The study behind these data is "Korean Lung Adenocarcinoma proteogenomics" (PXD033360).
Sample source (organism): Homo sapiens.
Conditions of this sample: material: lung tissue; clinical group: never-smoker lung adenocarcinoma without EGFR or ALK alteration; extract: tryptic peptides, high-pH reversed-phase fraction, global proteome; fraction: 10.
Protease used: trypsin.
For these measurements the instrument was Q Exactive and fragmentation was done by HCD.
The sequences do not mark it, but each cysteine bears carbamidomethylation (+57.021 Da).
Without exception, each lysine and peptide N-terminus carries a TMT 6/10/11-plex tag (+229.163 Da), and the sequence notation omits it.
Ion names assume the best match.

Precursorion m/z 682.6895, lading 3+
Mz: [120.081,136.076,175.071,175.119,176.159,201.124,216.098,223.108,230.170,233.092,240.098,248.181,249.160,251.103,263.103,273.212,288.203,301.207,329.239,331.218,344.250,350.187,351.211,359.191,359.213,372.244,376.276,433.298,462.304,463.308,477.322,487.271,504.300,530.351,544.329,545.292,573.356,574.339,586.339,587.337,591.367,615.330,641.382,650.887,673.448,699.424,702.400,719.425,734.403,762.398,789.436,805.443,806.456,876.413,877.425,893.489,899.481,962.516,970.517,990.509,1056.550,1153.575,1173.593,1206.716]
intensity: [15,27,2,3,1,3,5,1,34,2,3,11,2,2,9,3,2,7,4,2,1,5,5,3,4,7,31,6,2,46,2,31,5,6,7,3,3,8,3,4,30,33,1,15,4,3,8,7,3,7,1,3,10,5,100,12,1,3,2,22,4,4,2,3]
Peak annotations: 120.081 imm. F, 136.076 imm. Y, 175.071 SS internal, 216.098 SQ internal, 223.108 YS-CO internal, 230.170 cleaved tag, 233.092 YS-H2O internal, 251.103 YS internal, 263.103 FD internal, 273.212 a1, 301.207 b1, 344.250 a2, 351.211 y4-H2O 2+, 372.244 b2, 376.276 y1, 463.308 y2, 487.271 b3, 573.356 y3-H2O, 574.339 y3-NH3, 587.337 a4, 591.367 y3, 615.330 b4, 702.400 y4-NH3, 719.425 y4, 734.403 a5, 762.398 b5, 789.436 y5-NH3, 806.456 y5, 877.425 b6, 893.489 y6, 962.516 a7, 990.509 b7, 1056.550 y7, 1153.575 b8
Interpretation: AADQFDIYSSQQSK (confidence 99%)
Modifications: only the fixed ones; Chemical formula: C84[13C]8H142N20[15N]2O30; Calculated monoisotopic mass: 2045.0471 Da; Error: -0.2 ppm; Bond coverage: 13 of 13; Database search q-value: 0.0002; Taxon: Homo sapiens; Neutral mass: 2045.047 Da